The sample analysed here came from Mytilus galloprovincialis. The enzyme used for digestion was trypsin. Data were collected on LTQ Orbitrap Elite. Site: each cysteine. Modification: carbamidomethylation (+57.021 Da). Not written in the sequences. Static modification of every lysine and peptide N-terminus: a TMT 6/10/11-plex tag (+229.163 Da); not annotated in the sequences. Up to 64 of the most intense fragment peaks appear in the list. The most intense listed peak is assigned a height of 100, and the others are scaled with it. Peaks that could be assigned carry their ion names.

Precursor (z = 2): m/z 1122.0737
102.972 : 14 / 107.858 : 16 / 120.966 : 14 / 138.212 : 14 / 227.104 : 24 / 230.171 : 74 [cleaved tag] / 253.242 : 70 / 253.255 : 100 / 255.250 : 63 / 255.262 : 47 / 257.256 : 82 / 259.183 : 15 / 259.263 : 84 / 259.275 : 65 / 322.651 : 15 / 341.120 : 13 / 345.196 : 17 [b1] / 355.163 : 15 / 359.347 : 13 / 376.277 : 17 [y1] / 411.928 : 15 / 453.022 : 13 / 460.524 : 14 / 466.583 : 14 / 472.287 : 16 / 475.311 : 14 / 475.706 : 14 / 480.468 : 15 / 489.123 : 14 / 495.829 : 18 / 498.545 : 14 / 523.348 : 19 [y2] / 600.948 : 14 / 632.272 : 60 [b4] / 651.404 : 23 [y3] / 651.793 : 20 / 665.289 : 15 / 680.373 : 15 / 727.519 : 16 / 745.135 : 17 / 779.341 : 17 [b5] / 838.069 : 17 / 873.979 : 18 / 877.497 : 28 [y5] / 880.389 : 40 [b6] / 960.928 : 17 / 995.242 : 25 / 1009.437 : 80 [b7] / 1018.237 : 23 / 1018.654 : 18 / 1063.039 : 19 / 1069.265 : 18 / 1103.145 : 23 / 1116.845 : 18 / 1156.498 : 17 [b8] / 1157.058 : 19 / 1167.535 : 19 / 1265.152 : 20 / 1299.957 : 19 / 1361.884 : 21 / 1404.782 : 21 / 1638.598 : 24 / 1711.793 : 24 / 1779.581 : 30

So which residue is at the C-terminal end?
K, that is, lysine.

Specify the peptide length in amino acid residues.
It contains 15 residues.

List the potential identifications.
DDGDFTEFPLPEQFK
Est. probability: 0.90

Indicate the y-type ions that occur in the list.
y1, y2, y3 and y5.

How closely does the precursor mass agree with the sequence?
theoretical_mz=1122.0673; error=+5.7 ppm.